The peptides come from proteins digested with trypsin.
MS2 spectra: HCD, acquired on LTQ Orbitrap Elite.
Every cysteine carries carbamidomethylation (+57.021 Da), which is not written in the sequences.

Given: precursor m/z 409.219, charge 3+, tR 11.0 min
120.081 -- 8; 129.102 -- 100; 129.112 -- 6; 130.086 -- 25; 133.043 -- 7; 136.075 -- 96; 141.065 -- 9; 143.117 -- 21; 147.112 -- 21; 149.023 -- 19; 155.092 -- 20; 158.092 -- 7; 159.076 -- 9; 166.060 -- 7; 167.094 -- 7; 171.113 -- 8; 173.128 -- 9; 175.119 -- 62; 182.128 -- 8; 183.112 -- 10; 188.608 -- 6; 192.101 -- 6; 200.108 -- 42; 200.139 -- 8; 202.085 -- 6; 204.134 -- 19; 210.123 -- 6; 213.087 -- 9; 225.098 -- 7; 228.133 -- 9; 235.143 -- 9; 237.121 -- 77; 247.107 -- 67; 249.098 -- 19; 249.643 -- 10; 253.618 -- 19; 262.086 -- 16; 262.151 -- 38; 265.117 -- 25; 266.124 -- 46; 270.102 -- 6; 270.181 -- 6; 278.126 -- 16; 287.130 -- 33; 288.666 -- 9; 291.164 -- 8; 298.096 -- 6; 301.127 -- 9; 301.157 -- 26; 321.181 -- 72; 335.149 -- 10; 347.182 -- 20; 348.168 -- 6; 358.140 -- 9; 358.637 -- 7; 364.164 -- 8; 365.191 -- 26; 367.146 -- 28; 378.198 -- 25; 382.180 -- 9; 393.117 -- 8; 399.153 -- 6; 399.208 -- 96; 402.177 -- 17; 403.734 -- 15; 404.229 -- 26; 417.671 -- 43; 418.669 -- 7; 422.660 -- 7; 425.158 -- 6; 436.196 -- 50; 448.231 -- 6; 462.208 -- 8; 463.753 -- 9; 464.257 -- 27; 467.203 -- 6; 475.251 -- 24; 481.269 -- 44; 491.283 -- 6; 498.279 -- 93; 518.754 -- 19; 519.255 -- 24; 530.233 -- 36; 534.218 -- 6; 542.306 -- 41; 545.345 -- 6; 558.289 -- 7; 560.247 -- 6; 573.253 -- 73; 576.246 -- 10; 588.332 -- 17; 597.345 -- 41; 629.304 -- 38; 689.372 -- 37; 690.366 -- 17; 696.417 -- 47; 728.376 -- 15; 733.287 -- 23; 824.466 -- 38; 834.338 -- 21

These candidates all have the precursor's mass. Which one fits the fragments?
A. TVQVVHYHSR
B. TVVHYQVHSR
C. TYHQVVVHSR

C

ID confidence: 99%
Ion assignments:
m/z 129.112: Imm-R
m/z 136.075: Imm-Y
m/z 158.092: y(1)-NH3
m/z 175.119: y(1)
m/z 200.108: y(3)++
m/z 200.139: internal-QV-CO
m/z 225.098: internal-HS
m/z 228.133: internal-QV
m/z 237.121: a(2)
m/z 247.107: b(2)-H2O
m/z 249.643: y(4)++
m/z 262.151: y(2)
m/z 265.117: b(2)
m/z 266.124: internal-HQ
m/z 301.127: internal-YH
m/z 321.181: y(8)+++
m/z 365.191: internal-HQV
m/z 382.180: y(3)-NH3
m/z 399.208: y(3)
m/z 402.177: b(3)
m/z 403.734: y(7)-H2O++
m/z 404.229: y(7)-NH3++
m/z 464.257: internal-HQVV
m/z 481.269: y(8)++
m/z 498.279: y(4)
m/z 530.233: b(4)
m/z 597.345: y(5)
m/z 629.304: b(5)
m/z 696.417: y(6)
m/z 728.376: b(6)
m/z 824.466: y(7)
Further peaks fit a co-eluting peptide: VKLPSGSK/2 at m/z 408.25, with y(1) 147.112, y(3) 291.164, y(4) 378.198, y(5) 475.251, y(6) 588.332